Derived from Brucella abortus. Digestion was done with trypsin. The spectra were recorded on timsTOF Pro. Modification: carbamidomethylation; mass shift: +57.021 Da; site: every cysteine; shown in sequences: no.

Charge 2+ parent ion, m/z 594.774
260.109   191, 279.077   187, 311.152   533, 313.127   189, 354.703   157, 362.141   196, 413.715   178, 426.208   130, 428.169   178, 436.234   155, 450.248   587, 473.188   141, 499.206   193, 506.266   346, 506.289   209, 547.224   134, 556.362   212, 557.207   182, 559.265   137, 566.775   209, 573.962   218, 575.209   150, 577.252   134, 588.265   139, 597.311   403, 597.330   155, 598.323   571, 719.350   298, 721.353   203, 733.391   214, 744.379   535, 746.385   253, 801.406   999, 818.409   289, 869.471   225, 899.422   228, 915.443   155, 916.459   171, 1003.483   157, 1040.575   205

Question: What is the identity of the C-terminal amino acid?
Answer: R, that is, arginine.

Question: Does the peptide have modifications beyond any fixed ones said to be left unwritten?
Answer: Nope.

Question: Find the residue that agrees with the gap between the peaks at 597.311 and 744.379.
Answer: The match is phenylalanine (F): gap 147.068, residue mass 147.068.

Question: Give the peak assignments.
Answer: 450.248 y3, 597.311 y4, 744.379 y5, 801.406 y6, 915.443 y7, 575.209 b6-NH3

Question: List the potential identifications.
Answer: GESNGFFFQR, probability 99%

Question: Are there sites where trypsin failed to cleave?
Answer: No missed cleavages.

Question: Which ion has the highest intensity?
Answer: m/z 801.406 corresponds to y6, i.e. the last 6 residues (GFFFQR), charge 1+.

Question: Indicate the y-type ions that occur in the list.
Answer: y3, y4, y5, y6 and y7.